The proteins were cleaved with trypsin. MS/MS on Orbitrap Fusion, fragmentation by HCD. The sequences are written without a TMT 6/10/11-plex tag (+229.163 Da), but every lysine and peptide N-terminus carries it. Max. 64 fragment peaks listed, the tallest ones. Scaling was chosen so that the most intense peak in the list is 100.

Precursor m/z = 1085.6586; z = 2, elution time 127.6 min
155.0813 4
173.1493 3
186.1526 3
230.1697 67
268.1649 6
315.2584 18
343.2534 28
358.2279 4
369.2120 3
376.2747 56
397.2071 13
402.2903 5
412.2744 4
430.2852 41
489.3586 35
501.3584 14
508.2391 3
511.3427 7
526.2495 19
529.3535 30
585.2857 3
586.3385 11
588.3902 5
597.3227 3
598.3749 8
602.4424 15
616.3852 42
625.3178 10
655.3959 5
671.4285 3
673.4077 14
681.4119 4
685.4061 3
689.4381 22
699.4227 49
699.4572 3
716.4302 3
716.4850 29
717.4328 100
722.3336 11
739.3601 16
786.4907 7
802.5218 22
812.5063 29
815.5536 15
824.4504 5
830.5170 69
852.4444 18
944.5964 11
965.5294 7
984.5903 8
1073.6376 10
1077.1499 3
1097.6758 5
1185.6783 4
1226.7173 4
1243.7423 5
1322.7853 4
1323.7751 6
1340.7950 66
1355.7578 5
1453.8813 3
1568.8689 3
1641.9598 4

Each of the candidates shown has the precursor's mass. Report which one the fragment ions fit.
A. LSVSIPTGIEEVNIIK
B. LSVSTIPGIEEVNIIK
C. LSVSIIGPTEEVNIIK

B, which is LSVSTIPGIEEVNIIK.

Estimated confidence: 0.99
Annotation:
376.2747 y1
489.3586 y2
602.4424 y3
716.4850 y4
815.5536 y5
944.5964 y6
1073.6376 y7
1243.7423 y9
1340.7950 y10
1453.8813 y11
1641.9598 y13
343.2534 b1
430.2852 b2
529.3535 b3
616.3852 b4
717.4328 b5
830.5170 b6
984.5903 b8
1097.6758 b9
1226.7173 b10
1355.7578 b11
1568.8689 b13
699.4572 y4-NH3
1322.7853 y10-H2O
1323.7751 y10-NH3
412.2744 b2-H2O
511.3427 b3-H2O
598.3749 b4-H2O
699.4227 b5-H2O
812.5063 b6-H2O
315.2584 a1
402.2903 a2
501.3584 a3
588.3902 a4
689.4381 a5
802.5218 a6
1077.1499 parent-NH3^2
155.0813 internal-PG
268.1649 internal-IPG
369.2120 internal-TIPG
397.2071 internal-PGIE
526.2495 internal-PGIEE
625.3178 internal-PGIEEV
230.1697 cleaved tag